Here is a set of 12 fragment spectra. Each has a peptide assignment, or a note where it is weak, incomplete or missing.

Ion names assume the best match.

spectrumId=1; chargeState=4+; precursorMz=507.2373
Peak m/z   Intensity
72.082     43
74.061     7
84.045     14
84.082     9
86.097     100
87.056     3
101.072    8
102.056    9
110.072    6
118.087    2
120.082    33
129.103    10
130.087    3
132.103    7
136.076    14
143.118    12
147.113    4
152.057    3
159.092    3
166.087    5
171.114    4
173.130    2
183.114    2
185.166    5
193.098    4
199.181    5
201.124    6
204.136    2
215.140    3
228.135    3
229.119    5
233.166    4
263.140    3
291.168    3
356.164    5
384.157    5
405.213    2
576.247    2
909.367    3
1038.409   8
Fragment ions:
147.113  y1 +K
74.061  y1++
204.136  y2 +G
291.168  y3 +S
405.213  y4 +N
171.114  b2 +VA
228.135  b3 +G
909.367  b10
1038.409  b11 +E
129.103  y1-H2O
130.087  y1-NH3
143.118  a2
201.124  internal VE-CO
229.119  internal VE
72.082  immonium V
84.045  immonium E-H2O
84.082  immonium K-NH3
86.097  immonium L/I
87.056  immonium N
102.056  immonium E
Assignment: VAGTGEGGLEELVEELNSGK with a calcium ion in place of two protons (+37.947 Da); the site is not settled, tentative

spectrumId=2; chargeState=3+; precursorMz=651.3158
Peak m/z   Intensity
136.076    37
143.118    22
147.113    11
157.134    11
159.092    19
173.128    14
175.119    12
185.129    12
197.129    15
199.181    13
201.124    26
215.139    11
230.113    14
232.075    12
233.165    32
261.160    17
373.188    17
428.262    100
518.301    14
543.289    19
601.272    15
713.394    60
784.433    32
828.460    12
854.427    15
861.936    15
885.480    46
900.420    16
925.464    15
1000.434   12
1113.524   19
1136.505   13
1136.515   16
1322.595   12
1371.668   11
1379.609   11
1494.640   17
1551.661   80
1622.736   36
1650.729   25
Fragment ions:
1136.515  b11
1322.595  b12 +W
1379.609  b13 +G
1494.640  b14 +D
1551.661  b15 +G
1650.729  b16 +V
1622.736  a16
159.092  immonium W
Assignment: DGTAAVHFEHAWGDGVAVL, tentative

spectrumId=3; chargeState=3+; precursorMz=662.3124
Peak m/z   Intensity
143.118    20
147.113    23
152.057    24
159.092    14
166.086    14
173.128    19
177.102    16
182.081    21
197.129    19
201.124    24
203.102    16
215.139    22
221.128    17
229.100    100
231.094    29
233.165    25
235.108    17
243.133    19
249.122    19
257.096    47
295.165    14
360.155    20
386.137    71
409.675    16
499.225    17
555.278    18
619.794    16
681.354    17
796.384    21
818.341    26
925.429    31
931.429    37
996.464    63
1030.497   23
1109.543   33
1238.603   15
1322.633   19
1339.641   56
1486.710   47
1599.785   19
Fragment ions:
147.113  y1 +K
681.354  y5
796.384  y6 +D
925.429  y7 +E
996.464  y8 +A
1109.543  y9 +L
555.278  y9++
1238.603  y10 +E
619.794  y10++
1339.641  y11 +T
1486.710  y12 +F
1599.785  y13 +L
257.096  b2 +C[+39.9949]L
386.137  b3 +E
499.225  b4 +L
229.100  a2
215.139  internal LE-CO
221.128  internal FT-CO
243.133  internal LE
249.122  internal FT
Assignment: C[+39.9949]LELFTELAEDKENYK, leaning

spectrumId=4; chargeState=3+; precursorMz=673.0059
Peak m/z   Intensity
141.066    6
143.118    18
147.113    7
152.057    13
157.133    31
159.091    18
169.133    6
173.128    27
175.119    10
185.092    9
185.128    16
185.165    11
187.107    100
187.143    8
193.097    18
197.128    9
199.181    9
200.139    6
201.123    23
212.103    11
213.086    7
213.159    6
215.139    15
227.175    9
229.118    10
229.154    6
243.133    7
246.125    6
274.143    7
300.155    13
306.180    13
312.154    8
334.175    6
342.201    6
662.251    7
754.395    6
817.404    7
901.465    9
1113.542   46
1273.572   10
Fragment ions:
175.119  y1 +R
754.395  y6
901.465  y7 +F
1113.542  y9 +PD
1273.572  y10 +C[+57.0215]
185.128  b2 +AI
157.133  a2
300.155  internal IAD
342.201  internal DLL
Assignment: AIADLLFC[+57.0215]PDFTVQNHR, fairly confident
Precursor mass error: +3.5 ppm | Intensity explained: 26% | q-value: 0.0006 | Protein match: Protein HID1 (Hid1, Q8R1F6) | Location: 148-164 | Cleavage: one end was not made by the enzyme

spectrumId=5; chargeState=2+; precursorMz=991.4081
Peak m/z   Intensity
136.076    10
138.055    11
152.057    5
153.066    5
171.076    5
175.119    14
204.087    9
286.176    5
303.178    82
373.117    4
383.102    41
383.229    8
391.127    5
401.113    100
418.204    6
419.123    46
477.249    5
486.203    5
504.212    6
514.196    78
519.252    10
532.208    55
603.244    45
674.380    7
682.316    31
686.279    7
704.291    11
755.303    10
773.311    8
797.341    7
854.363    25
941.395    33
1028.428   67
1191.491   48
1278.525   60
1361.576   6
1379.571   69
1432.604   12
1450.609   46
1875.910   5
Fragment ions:
175.119  y1 +R
303.178  y2 +Q
418.204  y3 +D
519.252  y4 +T
682.316  y5 +Y
797.341  y6 +D
854.363  y7 +G
941.395  y8 +S
1028.428  y9 +S
1191.491  y10 +Y
1278.525  y11 +S
1379.571  y12 +T
1450.609  y13 +A
419.123  b4
532.208  b5 +L
603.244  b6 +A
704.291  b7 +T
1432.604  y13-H2O
401.113  b4-H2O
514.196  b5-H2O
686.279  b7-H2O
773.311  b8-H2O
391.127  a4
504.212  a5
286.176  internal TLA
136.076  immonium Y
Assignment: C[+39.9949]SSTLATSYSSGDYTDQR, leaning

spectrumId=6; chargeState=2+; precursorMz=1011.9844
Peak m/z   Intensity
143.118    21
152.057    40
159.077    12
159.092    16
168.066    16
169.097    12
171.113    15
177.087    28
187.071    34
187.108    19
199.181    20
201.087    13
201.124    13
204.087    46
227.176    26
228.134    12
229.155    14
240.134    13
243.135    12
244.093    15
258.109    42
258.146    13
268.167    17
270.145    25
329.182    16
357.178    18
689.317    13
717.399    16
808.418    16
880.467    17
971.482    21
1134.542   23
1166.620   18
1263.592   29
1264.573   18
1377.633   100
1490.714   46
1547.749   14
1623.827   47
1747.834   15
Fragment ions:
177.087  y2 +SA
227.176  b2 +IL
808.418  b7
971.482  b8 +Y
1134.542  b9 +Y
1263.592  b10 +E
1377.633  b12 +GG
689.317  b12++
1490.714  b13 +I
1547.749  b14 +G
1747.834  b16 +EA
159.077  y2-H2O
258.146  y3-H2O
329.182  y4-H2O
199.181  a2
143.118  internal GI-CO
169.097  internal VS-H2O
171.113  internal GI
187.071  internal EG
187.108  internal VS
201.087  internal EA
201.124  internal TV
228.134  internal GGI
244.093  internal EGG
258.109  internal GEA
357.178  internal EGGI
Assignment: ILTVEDHYYEGGIGEAVSA, confident
Precursor mass error: -2.0 ppm | Intensity explained: 66% | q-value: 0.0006 | Protein match: Transketolase (Tkt, P40142) | Location: 556-574 | Cleavage: one end was not made by the enzyme

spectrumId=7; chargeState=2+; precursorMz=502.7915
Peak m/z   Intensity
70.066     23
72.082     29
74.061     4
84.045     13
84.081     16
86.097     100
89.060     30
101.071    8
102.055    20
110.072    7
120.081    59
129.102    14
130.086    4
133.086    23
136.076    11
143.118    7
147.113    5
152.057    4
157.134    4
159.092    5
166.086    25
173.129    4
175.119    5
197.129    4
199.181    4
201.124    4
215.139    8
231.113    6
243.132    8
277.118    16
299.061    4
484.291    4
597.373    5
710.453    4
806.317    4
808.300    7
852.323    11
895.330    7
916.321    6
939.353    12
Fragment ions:
166.086  y1 +F
484.291  b4
597.373  b5 +L
710.453  b6 +L
277.118  y2-H2O
84.045  immonium E-H2O
84.081  immonium K-NH3
86.097  immonium L/I
101.071  immonium Q
102.055  immonium E
120.081  immonium F
Assignment: KNQLLLEF, leaning

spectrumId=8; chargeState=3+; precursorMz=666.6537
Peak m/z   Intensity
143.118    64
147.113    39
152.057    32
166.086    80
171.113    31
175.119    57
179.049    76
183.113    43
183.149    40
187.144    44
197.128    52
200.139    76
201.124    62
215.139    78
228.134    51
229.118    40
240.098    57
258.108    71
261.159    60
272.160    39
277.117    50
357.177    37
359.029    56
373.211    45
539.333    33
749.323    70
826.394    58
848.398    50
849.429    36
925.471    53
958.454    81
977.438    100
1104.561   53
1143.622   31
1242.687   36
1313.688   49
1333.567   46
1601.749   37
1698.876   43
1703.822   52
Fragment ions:
166.086  y1 +F
826.394  b7
925.471  b8 +V
1703.822  b15
277.117  y2-H2O
Assignment: KPLQEDDVAEIQHAEEF, leaning

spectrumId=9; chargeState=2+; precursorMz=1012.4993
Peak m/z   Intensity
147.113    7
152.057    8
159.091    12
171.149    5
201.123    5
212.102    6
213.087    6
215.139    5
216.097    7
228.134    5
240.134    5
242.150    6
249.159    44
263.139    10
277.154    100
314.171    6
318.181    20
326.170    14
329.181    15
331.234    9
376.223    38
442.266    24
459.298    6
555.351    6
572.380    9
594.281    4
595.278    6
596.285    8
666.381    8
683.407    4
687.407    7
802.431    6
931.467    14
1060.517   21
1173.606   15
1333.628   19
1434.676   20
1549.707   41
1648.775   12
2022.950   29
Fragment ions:
147.113  y1 +K
331.234  y3 +AL
459.298  y4 +Q
572.380  y5 +L
687.407  y6 +D
931.467  y8 +DE
1060.517  y9 +E
1173.606  y10 +I
1333.628  y11 +C[+57.0215]
1434.676  y12 +T
1549.707  y13 +D
1648.775  y14 +V
277.154  b2 +LY
376.223  b3 +V
442.266  y4-NH3
555.351  y5-NH3
249.159  a2
242.150  internal LQ
263.139  internal YV
314.171  internal VVD
Assignment: LYVVDTC[+57.0215]IEDEDLQALK, confident
Precursor mass error: +1.0 ppm | Intensity explained: 70% | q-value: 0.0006 | Protein match: Protein transport protein Sec23A (Sec23a, Q01405) | Location: 132-148 | Cleavage: one end was not made by the enzyme

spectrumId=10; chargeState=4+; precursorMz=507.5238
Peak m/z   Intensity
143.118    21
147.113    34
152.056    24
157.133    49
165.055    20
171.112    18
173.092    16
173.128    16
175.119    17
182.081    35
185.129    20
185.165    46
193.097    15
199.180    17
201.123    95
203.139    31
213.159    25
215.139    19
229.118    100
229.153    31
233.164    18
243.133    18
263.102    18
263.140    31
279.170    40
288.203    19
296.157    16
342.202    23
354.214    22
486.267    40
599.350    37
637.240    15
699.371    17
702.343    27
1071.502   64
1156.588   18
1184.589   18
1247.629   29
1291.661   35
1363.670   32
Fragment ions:
147.113  y1 +K
1291.661  y12
229.118  b2 +VE
342.202  b3 +L
1071.502  b10
1184.589  b11 +I
229.153  y2-NH3
279.170  y5-NH3++
201.123  a2
1156.588  a11
Assignment: VELVPPTPAEIPTAIQSVK and a calcium ion in place of two protons (+37.947 Da), position not fixed by the fragments, doubtful

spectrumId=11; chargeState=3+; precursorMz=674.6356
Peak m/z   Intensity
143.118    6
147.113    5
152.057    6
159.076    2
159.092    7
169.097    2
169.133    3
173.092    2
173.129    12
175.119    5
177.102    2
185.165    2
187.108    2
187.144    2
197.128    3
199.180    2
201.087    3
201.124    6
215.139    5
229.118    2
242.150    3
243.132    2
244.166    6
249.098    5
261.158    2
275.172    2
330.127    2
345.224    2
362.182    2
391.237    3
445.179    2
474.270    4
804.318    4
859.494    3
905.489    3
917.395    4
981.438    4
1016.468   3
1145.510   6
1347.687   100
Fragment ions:
147.113  y1 +K
244.166  y2 +P
391.237  y3 +F
981.438  y8
445.179  b3 +[+57.0215]-WNS
159.092  immonium W
Assignment: [+57.0215]-WNSPAEEGLSDC[+57.0215]EVFPK, tentative

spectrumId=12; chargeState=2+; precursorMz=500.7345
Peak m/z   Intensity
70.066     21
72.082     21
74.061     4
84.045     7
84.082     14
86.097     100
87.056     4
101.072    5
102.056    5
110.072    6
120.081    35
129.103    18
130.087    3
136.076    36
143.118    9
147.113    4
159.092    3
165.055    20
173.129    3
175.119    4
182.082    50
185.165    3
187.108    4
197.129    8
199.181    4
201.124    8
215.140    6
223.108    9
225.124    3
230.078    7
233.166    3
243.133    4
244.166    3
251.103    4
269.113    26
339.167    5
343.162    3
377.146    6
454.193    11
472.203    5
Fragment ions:
182.082  y1 +Y
269.113  y2 +S
243.133  b2 +EL
472.203  b4 +ND
251.103  y2-H2O
225.124  b2-H2O
339.167  b3-H2O
454.193  b4-H2O
102.056  a1
215.140  a2
173.129  internal IS-CO
201.124  internal IS
230.078  internal ND
343.162  internal LND
377.146  internal NDF
84.045  immonium E-H2O
86.097  immonium L/I
87.056  immonium N
120.081  immonium F
136.076  immonium Y
Assignment: ELNDFISY, fairly confident
Precursor mass error: -0.5 ppm | Intensity explained: 66% | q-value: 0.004 | Protein match: Protein disulfide-isomerase A3 (Pdia3, P27773) | Location: 472-479 | Cleavage: one end was not made by the enzyme

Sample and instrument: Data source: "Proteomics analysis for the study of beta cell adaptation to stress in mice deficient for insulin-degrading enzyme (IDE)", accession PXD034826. Organism: Mus musculus. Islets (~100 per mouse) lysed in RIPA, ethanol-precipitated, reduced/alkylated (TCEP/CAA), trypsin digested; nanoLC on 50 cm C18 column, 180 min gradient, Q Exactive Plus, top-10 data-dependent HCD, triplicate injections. Protein cleavage by trypsin. Charge deconvolution was applied to those fragments whose charge was readable.